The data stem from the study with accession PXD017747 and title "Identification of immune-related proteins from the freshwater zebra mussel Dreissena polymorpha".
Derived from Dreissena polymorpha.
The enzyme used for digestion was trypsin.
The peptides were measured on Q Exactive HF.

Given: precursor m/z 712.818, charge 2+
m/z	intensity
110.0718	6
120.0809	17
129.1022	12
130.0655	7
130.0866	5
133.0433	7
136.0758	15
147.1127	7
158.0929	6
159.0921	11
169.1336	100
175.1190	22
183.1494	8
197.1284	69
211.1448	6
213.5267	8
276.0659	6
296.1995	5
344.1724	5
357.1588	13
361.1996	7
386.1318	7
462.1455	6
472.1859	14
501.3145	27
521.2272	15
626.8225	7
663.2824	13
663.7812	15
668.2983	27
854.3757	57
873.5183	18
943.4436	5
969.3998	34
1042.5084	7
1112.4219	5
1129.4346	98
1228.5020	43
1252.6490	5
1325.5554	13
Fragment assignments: [(120.0809, "imm. F"), (133.0433, "imm. C(cam)"), (158.0929, "y1-NH3"), (159.0921, "imm. W"), (169.1336, "a2"), (175.1190, "y1"), (197.1284, "b2"), (276.0659, "internal C[+57.0215]D"), (296.1995, "b3"), (344.1724, "y2-NH3"), (357.1588, "internal PVC[+57.0215]"), (361.1996, "y2"), (462.1455, "internal C[+57.0215]DW"), (472.1859, "internal PVC[+57.0215]D"), (521.2272, "y3"), (663.2824, "y9++"), (663.7812, "y9++ iso1"), (668.2983, "y4"), (854.3757, "y5"), (969.3998, "y6"), (1129.4346, "y7"), (1228.5020, "y8"), (1325.5554, "y9")]
Assignment: VPVC[+57.0215]DWFC[+57.0215]WR - 0.99
Mods: carbamidomethylation on C4 and carbamidomethylation on C8; Share of listed intensity explained: 80%; Bond coverage: 9 of 9; Protein match: Uncharacterized protein (DPMN_036581, A0A9D4RNZ0); Protein's organism: Dreissena polymorpha; Stretches of unproven order: none